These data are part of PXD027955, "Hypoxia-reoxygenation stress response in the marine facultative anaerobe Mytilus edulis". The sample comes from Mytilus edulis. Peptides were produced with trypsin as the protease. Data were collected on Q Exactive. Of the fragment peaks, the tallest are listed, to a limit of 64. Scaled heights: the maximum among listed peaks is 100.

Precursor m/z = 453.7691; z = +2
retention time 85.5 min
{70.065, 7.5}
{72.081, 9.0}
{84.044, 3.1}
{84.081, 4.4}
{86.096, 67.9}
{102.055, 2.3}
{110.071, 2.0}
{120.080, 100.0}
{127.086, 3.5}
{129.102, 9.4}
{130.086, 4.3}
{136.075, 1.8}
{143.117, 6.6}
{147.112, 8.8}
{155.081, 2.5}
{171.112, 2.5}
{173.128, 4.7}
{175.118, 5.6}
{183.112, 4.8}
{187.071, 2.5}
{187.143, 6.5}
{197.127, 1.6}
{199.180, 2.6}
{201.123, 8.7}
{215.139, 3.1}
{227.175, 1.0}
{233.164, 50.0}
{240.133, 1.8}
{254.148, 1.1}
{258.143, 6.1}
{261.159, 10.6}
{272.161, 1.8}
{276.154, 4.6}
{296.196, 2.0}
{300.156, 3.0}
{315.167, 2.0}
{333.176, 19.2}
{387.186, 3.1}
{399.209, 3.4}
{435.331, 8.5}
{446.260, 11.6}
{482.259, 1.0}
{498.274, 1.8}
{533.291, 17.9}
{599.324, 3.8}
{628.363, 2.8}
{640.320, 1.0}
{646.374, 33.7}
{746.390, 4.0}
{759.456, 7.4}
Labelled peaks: immonium F = 120.080 | immonium L/I = 86.096 | a2 = 233.164 | y6 = 646.374 | y3 = 333.176 | y5 = 533.291 | y4 = 446.260 | b2 = 261.159 | y1-H2O = 129.102 | y1 = 147.112 | int LS = 201.123 | y7 = 759.456 | int IG-CO = 143.117 | y2-H2O = 258.143 | int LS-H2O = 183.112 | int LS-CO = 173.128 | y2 = 276.154 | immonium K-NH3 = 84.081 | y1-NH3 = 130.086 | immonium E-H2O = 84.044 | int SIGE = 387.186 | int IGE = 300.156 | y6-H2O = 628.363 | int LL-CO = 199.180 | int GE = 187.071 | int IG = 171.112 | immonium E = 102.055 | y3-H2O = 315.167 | int LL = 227.175
Candidates: {"FLLSIGEK": "99%"}
Mods: none
Formula: C43H71N9O12
Monoisotopic mass: 905.5222 Da
Share of listed intensity explained: 85%
Source protein: proton-translocating NAD(P)(+) transhydrogenase (MEDL_67660, A0A8S3VMN0)
Position in protein: 387-394
Species: Mytilus edulis
Order not shown by the fragments: none